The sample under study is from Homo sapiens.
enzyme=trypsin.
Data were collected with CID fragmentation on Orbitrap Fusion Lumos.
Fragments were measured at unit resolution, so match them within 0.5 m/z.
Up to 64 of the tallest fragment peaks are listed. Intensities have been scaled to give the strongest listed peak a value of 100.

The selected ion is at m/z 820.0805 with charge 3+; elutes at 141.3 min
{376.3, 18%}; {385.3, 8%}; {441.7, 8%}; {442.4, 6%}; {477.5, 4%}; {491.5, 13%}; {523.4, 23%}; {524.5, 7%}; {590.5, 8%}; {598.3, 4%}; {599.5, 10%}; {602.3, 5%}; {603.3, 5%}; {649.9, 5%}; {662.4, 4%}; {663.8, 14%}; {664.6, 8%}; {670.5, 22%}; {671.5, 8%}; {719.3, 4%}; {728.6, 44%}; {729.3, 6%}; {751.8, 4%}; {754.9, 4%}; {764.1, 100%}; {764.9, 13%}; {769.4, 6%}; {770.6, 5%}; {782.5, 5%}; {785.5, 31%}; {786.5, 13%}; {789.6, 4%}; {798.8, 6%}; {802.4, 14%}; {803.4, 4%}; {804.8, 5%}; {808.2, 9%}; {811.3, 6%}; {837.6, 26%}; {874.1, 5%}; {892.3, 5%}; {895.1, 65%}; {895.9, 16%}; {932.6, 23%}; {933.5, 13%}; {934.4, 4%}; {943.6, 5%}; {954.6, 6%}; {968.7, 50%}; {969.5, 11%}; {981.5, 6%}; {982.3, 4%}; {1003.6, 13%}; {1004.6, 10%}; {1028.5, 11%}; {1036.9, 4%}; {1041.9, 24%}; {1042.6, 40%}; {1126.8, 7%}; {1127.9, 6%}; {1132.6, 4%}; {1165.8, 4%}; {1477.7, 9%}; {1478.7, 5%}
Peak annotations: 376.3 is y1 | 523.4 is y2 | 670.5 is y3 | 785.5 is y4 | 932.6 is y5 | 1003.6 is y6 | 1132.6 is y7 | 1477.7 is y10 | 769.4 is b4 | 385.3 is b4^2 | 981.5 is b6 | 491.5 is b6^2 | 599.5 is b8^2 | 663.8 is b9^2 | 728.6 is b10^2 | 764.1 is b11^2 | 837.6 is b12^2 | 895.1 is b13^2 | 968.7 is b14^2 | 590.5 is b8-H2O^2 | 524.5 is y2 13C | 671.5 is y3 13C | 786.5 is y4 13C | 933.5 is y5 13C | 1004.6 is y6 13C | 1478.7 is y10 13C
Sequence: (tmt)-ELC(cam)HLVSEEEAFDFFK(tmt) (prob. 0.99)
PTMs: a TMT 6/10/11-plex tag on the N-terminus, carbamidomethylation on C3 and a TMT 6/10/11-plex tag on K16 | Intensity explained: 66% | Precursor neutral mass: 2457.220 Da